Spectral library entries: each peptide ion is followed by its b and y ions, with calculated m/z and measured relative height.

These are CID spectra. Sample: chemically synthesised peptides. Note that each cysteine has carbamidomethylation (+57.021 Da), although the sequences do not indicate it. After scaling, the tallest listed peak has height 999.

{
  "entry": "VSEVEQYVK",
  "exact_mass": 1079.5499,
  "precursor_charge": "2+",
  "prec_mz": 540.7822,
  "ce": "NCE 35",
  "MZ": [187.1077,246.1812,269.1552,316.1503,333.6765,383.2107,409.2445,415.2187,447.7320,491.2480,666.3457,672.3199,765.4141,835.3832,894.4567,934.4517,981.4888],
  "intensity": [260,150,10,250,20,30,320,340,190,350,959,140,739,120,999,519,390],
  "ion": ["b2","y2","y4++","b3","y5++","y6++","y3","b4","y7++","y8++","y5","b6","y6","b7","y7","b8","y8"]
}

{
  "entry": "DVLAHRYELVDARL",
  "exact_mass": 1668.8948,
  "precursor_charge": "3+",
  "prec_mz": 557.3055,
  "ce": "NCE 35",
  "MZ": [215.1026,328.1867,346.6956,359.2401,399.2238,408.2347,428.2272,474.2671,492.7485,536.2827,549.2905,567.8170,573.3355,598.8248,636.3464,656.3383,671.8649,686.4196,692.3839,728.4070,769.9073,777.9412,815.4622,855.4471,978.5255,984.4897,1097.5739],
  "intensity": [140,110,20,589,40,20,60,160,170,70,180,140,130,80,669,529,480,110,30,999,70,10,30,20,20,70,40],
  "ion": ["b2","b3","b6++","y3","b4","y7++","b7++","y4","b8++","b5","b9++","y9++","y5","b10++","y10++","b11++","y11++","y6","b6","y12++","b13++","y13++","y7","b7","y8","b8","b9"]
}

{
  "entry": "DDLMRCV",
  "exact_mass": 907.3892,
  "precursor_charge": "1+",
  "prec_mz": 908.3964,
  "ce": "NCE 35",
  "MZ": [344.1452,565.2585,631.2868,678.3426,791.3174,793.3695],
  "intensity": [20,10,90,999,70,559],
  "ion": ["b3","y4","b5","y5","b6","y6"]
}

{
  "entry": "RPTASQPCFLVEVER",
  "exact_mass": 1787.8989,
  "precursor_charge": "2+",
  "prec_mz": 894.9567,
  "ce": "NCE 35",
  "MZ": [403.2299,426.2459,513.2780,523.2478,532.2725,579.7899,629.3240,631.3409,641.3365,693.8453,744.4250,807.9009,816.9061,1045.4884,1051.5240,1148.5769,1158.5724,1257.6409,1276.6354,1363.6675,1386.6835,1434.7046,1485.7518,1535.7522,1614.7944,1632.8051],
  "intensity": [736,105,158,158,158,368,315,158,526,210,158,158,158,315,53,999,421,526,105,158,946,158,158,210,841,631],
  "ion": ["y3","b4","b5","b9++","y4","b10++","b11++","y5","b6","b12++","y6","b14++","y14++","b9","y8","y9","b10","b11","y10","y11","b12","y12","b13","y13","b14","y14"]
}

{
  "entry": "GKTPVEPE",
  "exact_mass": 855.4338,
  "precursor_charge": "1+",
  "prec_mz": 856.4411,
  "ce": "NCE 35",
  "MZ": [245.1132,374.1558,483.2926,570.2770,612.3351,671.3246,709.3879,799.4196],
  "intensity": [42,64,64,978,999,340,64,64],
  "ion": ["y2","y3","b5","y5","b6","y6","b7","y7"]
}

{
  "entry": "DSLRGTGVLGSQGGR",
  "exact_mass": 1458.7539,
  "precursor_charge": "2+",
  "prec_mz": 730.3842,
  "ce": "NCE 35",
  "MZ": [472.2514,504.2525,561.2739,572.8127,629.3547,630.3206,672.8707,674.3580,773.4265,786.4105,830.4479,899.4945,931.4955,956.5160,988.5170,1043.5480,1171.6066,1285.6495],
  "intensity": [30,10,50,10,20,10,999,90,10,40,50,40,30,20,150,10,20,10],
  "ion": ["b4","y5","y6","y12++","y13++","b6","y14++","y7","y8","b8","y9","b9","y10","b10","y11","b11","b12","b14"]
}

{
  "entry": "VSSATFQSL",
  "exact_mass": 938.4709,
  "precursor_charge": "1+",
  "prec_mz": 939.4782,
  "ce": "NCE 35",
  "MZ": [345.1768,347.1925,446.2245,494.2609,593.2930,595.3086,666.3457,721.3515,753.3777,808.3835,840.4098],
  "intensity": [20,90,70,260,380,190,110,999,240,589,70],
  "ion": ["b4","y3","b5","y4","b6","y5","y6","b7","y7","b8","y8"]
}

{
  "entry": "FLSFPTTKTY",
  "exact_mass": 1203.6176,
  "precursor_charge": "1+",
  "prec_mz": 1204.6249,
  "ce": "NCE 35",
  "MZ": [411.2238,495.2602,512.2715,592.3130,613.3192,693.3607,710.3719,794.4083,857.4404,922.5033,944.4724,1023.5510,1057.5564],
  "intensity": [60,10,70,20,20,30,999,120,350,350,320,949,20],
  "ion": ["y3","b4","y4","b5","y5","b6","y6","b7","y7","b8","y8","b9","y9"]
}

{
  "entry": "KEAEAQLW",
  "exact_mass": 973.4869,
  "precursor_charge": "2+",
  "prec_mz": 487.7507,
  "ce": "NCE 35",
  "MZ": [205.0972,258.1448,318.1812,329.1819,385.7058,446.2398,458.2245,517.2769,529.2617,646.3195,657.3203,717.3566,770.4043],
  "intensity": [470,10,280,40,80,60,120,80,80,20,320,20,999],
  "ion": ["y1","b2","y2","b3","b7++","y3","b4","y4","b5","y5","b6","y6","b7"]
}

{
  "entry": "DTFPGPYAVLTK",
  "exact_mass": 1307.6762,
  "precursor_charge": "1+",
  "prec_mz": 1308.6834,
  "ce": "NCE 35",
  "MZ": [460.3130,531.3501,791.4662,848.4876,849.3777,945.5404,948.4462,1061.5303,1092.6088,1162.5779,1193.6565],
  "intensity": [50,40,100,60,60,999,140,110,210,90,649],
  "ion": ["y4","y5","y7","y8","b8","y9","b9","b10","y10","b11","y11"]
}

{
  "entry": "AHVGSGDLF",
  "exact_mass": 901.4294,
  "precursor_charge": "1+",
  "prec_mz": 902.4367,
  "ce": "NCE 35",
  "MZ": [308.1717,365.1932,452.2252,509.2467,595.2722,624.2736,694.3406,737.3577,831.3995],
  "intensity": [130,40,50,30,90,360,500,999,40],
  "ion": ["b3","b4","b5","b6","y6","b7","y7","b8","y8"]
}

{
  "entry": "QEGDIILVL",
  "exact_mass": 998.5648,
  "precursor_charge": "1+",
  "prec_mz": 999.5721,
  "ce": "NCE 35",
  "MZ": [430.1569,543.2409,656.3250,769.4091,868.4775],
  "intensity": [40,90,180,360,999],
  "ion": ["b4","b5","b6","b7","b8"]
}

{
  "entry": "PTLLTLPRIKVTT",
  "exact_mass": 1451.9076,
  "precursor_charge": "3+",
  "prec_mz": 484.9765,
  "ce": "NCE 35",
  "MZ": [199.1077,221.1132,312.1918,320.1816,359.2345,407.7609,425.2758,446.7844,464.3029,503.3264,514.8268,526.3235,567.3739,571.3688,616.9081,627.9108,639.4076,667.4319,678.4347,814.5145,927.5986,1028.6462],
  "intensity": [161,32,64,11,11,64,97,32,193,11,408,32,43,730,97,999,21,193,526,129,21,43],
  "ion": ["b2","y2","b3","y3","y6++","y7++","b4","b8++","y8++","b9++","y9++","b5","b10++","y10++","b11++","y11++","b6","b12++","y12++","y7","y8","y9"]
}